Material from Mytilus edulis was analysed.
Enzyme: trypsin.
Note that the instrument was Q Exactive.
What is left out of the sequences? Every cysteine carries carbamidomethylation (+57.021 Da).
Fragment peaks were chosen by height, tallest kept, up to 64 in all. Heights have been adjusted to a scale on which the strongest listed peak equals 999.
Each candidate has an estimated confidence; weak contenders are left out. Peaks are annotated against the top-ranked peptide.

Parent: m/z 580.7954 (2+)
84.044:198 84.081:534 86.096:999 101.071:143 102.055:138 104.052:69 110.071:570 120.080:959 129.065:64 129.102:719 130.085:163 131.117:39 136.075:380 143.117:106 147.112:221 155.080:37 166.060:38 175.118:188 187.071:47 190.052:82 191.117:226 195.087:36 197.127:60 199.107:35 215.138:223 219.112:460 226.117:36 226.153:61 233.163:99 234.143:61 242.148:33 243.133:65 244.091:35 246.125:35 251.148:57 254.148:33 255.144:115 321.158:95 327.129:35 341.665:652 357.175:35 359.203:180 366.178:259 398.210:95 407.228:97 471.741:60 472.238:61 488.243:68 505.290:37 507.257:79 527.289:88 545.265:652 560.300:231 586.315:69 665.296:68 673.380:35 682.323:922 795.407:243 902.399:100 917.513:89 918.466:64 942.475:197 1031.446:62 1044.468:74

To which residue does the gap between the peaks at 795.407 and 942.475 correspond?
It works out to 147.068, which fits phenylalanine (F) (residue mass 147.068).

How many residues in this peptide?
The peptide has 10 residues.

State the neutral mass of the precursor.
(m/z − 1.00728) × 2 = 1159.576 Da.

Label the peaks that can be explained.
86.096 → imm(L/I)
120.080 → imm(F)
682.323 → y6
545.265 → y5
341.665 → y6^2
110.071 → imm(H)
219.112 → b2
366.178 → b3
795.407 → y7
191.117 → a2
84.044 → imm(E-18)
942.475 → y8
175.118 → y1
359.203 → y3
102.055 → imm(E)
255.144 → y2-17
398.210 → y7^2
507.257 → y9^2
665.296 → y6-17
488.243 → y4
471.741 → y8^2
251.148 → internal-IH
187.071 → internal-GE
195.087 → internal-HG

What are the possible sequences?
1. FAFIHGESPR, 0.99

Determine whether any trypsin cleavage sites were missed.
No site was missed.

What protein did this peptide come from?
Eukaryotic translation initiation factor 3 subunit B (MEDL_25390, A0A8S3RQG0), residues 467 to 476; it is shared, with other genes numbering 1.

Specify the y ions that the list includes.
y1, y3, y4, y5, y6, y7, y8 and y9.